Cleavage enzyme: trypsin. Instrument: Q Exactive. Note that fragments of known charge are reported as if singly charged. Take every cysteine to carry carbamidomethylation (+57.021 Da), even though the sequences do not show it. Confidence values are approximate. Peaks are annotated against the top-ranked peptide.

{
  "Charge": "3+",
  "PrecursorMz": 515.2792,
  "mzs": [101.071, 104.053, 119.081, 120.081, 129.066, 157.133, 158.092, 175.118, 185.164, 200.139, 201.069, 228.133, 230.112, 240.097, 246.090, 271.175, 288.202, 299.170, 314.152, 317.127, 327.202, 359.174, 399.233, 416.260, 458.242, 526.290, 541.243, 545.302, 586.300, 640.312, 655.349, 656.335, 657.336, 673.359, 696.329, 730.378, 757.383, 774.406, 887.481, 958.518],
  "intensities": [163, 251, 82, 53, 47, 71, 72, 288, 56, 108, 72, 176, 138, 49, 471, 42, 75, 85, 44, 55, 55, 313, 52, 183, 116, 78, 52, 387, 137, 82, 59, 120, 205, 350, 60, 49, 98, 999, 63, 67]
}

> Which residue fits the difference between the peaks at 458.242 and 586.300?
The spacing comes out at 128.058. That corresponds to glutamine (Q), residue mass 128.059.

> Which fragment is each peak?
- y1, 175.118
- y2, 288.202
- y3, 416.260
- y4, 545.302
- y5, 673.359
- y6, 774.406
- y8, 958.518
- b2, 246.090
- b3, 359.174
- b4, 458.242
- b5, 586.300
- b6, 657.336
- y1-NH3, 158.092
- y2-NH3, 271.175
- y3-NH3, 399.233
- y5-H2O, 655.349
- y5-NH3, 656.335
- y6-NH3, 757.383
- b6-NH3, 640.312
- internal NI-CO, 200.139
- internal NI, 228.133
- internal TQ, 230.112
- internal VQA, 299.170
- internal NIV, 327.202
- immonium Q, 101.071
- immonium M, 104.053

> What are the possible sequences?
MNIVQAITQEQLR - 99%

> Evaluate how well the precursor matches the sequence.
The computed m/z is 515.2802; the error is therefore -2.0 ppm.